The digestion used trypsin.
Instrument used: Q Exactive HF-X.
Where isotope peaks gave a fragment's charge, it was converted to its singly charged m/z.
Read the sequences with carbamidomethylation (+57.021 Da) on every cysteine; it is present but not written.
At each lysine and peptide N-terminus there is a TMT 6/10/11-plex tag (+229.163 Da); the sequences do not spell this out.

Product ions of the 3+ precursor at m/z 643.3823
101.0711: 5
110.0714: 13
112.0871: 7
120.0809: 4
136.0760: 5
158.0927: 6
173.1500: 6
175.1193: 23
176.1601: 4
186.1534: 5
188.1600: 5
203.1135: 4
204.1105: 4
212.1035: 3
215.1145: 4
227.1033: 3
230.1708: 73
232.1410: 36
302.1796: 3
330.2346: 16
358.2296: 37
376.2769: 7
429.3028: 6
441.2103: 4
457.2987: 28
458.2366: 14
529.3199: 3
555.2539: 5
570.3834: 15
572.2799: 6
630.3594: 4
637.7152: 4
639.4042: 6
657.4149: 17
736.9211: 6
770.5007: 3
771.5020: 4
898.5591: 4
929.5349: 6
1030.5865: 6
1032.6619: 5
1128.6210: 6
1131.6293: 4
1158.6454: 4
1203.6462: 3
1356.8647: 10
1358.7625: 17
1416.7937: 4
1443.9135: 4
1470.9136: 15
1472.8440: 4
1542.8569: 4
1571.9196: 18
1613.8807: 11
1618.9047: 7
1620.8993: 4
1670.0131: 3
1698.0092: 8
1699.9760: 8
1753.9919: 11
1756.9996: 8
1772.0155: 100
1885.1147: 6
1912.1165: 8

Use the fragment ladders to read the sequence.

Precursor m/z 643.3823 at 3+ works out to 1927.125 Da neutral mass.

In the y series, reading runs from the C-terminus and begins at water plus a proton (19.018):
y1 175.1193: +156.1015 = R
y2 232.1410: +57.0217 = G
y4 458.2366: +226.0956 = a gap, perhaps E + P
y5 572.2799: +114.0433 = N
y6 929.5349: +357.2550 = K(+229.16)
y7 1030.5865: +101.0516 = T
y8 1158.6454: +128.0589 = Q
y10 1358.7625: +200.1171 = a gap, perhaps L/I + S, or T + V
Gap between the last y ion and the whole peptide (MH+): 569.37 = a stretch that the mass alone does not identify

The b ions, taken from the N-terminus, build up from a proton (1.007):
b1 358.2296: +357.2223 = Q with the terminal +229.16
b2 457.2987: +99.0691 = V
b3 570.3834: +113.0847 = L/I
b4 657.4149: +87.0315 = S
b5 770.5007: +113.0858 = L/I
b6 898.5591: +128.0584 = Q
b8 1356.8647: +458.3056 = a gap, perhaps K(+229.16) + T
b9 1470.9136: +114.0489 = N

Combined: QVLSLQTKN{226.0956}GR. These steps give only the mass of each gap. Read L as L or I.

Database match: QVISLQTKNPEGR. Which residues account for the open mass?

PE weighs 226.095, for the gap of 226.0956.
Its calculated mass is 1927.126 Da, and the precursor gives 1927.125.

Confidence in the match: 0.99
Fragment matches:
m/z 175.1193: y1
m/z 232.1410: y2
m/z 458.2366: y4
m/z 572.2799: y5
m/z 929.5349: y6
m/z 1030.5865: y7
m/z 1158.6454: y8
m/z 1358.7625: y10
m/z 358.2296: b1
m/z 457.2987: b2
m/z 570.3834: b3
m/z 657.4149: b4
m/z 770.5007: b5
m/z 898.5591: b6
m/z 1356.8647: b8
m/z 1470.9136: b9
m/z 158.0927: y1-NH3
m/z 215.1145: y2-NH3
m/z 441.2103: y4-NH3
m/z 555.2539: y5-NH3
m/z 639.4042: b4-H2O
m/z 330.2346: a1
m/z 429.3028: a2
m/z 212.1035: int NP
m/z 227.1033: int PE
m/z 101.0711: Imm-Q
m/z 112.0871: Imm-R-NH3
m/z 230.1708: whole tag